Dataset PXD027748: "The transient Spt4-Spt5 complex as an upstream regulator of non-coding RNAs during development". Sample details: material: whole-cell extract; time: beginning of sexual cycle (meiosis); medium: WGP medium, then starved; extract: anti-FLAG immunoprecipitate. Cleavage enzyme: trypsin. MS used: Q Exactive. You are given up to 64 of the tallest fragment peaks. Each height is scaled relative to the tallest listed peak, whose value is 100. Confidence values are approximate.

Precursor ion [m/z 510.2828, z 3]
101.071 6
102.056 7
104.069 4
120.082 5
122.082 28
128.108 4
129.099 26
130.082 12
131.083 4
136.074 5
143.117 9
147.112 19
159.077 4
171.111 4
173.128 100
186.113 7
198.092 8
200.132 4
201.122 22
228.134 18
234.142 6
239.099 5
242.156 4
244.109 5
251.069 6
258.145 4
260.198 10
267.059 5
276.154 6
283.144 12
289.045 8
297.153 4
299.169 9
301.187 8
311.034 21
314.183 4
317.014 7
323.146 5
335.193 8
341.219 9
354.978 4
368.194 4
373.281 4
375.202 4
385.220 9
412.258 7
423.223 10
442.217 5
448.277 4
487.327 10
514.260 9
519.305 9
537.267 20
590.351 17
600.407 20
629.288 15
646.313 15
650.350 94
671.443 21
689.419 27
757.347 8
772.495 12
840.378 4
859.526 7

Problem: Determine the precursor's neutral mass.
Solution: Take the m/z, subtract 1.00728, multiply what remains by 3, and you get 1527.827 Da.

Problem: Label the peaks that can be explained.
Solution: [(147.112, "y1"), (260.198, "y2"), (373.281, "y3"), (487.327, "y4"), (600.407, "y5"), (671.443, "y6"), (772.495, "y7"), (314.183, "b3"), (385.220, "b4"), (514.260, "b5"), (629.288, "b6"), (757.347, "b7"), (297.153, "b3-NH3"), (368.194, "b4-NH3"), (840.378, "b8-H2O"), (101.071, "imm Q"), (102.056, "imm E")]

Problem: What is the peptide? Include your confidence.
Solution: KGQAEDQTALNLIK (99%)
Another precursor seems to contribute: GTGIVAAITSK (2+, m/z 509.30): b2 159.077, y3 335.193, y4 448.277, y6 590.351, y7 689.419, y9 859.526